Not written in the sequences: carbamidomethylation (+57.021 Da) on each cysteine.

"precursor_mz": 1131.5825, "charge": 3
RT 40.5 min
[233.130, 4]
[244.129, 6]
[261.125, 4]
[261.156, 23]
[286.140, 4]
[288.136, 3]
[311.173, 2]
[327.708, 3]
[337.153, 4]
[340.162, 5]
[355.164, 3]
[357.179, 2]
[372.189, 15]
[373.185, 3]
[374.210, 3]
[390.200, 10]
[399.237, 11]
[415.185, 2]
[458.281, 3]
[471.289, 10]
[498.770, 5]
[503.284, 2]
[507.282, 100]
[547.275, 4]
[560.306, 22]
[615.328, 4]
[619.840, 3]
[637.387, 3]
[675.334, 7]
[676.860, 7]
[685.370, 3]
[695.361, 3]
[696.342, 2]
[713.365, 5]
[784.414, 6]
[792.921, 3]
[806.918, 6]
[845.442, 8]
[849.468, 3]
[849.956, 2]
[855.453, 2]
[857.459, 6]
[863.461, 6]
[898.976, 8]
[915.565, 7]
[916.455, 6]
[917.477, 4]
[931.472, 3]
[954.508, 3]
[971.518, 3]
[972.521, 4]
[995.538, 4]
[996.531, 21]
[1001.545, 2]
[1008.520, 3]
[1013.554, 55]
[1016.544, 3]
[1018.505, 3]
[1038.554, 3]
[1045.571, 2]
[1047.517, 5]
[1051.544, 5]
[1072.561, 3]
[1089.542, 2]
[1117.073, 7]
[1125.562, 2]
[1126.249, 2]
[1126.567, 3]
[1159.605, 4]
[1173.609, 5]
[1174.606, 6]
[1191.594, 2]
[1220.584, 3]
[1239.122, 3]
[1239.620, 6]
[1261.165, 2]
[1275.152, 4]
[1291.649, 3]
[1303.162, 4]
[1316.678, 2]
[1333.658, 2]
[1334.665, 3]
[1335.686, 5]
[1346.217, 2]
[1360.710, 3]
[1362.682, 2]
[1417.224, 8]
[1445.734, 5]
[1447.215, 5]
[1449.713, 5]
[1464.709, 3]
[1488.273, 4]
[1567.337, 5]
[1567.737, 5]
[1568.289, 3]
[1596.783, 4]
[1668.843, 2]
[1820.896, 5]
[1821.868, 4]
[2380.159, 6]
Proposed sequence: RIEVRFPDPGANPYLAFSAMLMAGLDGIENK (very high, 99%)
Modifications: none
Elemental formula: C152H238N40O44S2
Monoisotopic mass: 3391.7057 Da
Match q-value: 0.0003
Protein: Glutamine synthetase (glnA, A0A0K2G9R8)
Protein's organism: Nitrospira moscoviensis
Measured neutral mass: 3391.726 Da
Order taken from the database: R1-E3, V4-R5, F6-D8, P9-A11, P13-Y14, N30-K31
Peak labels: b8++ at 507.282; b8 at 1013.554; y2 at 261.156; y5 at 560.306; b8-NH3 at 996.531; y3-H2O at 372.189; b3 at 399.237; y3 at 390.200; b16++ at 898.976; y8 at 845.442; b26++ at 1417.224; b20++ at 1117.073; y6 at 675.334; b12++ at 676.860; y2-NH3 at 244.129; b15++ at 863.461; b22++ M+1 at 1239.620; b14++ at 806.918; y23 at 2380.159; b21++ at 1173.609; internal PGAN at 340.162; b12-NH3 at 1335.686; b27++ at 1445.734; b8-NH3++ at 498.770; b19++ at 1051.544; y14 at 1449.713; y10 at 1047.517; b8-H2O at 995.538; internal GLD at 286.140; b17++ at 972.521; b24++ at 1303.162; internal PY-CO at 233.130; y15 at 1596.783; internal PY at 261.125; b5++ at 327.708; internal PYL at 374.210; b22++ at 1239.122; b5-NH3 at 637.387; b11++ at 619.840; y12 at 1291.649; y13 at 1362.682; y4 at 503.284; internal IEN at 357.179; internal DGIE at 415.185

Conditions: The sample was taken from Nitrospira moscoviensis. Digestion enzyme: trypsin. The spectra were recorded on Q Exactive.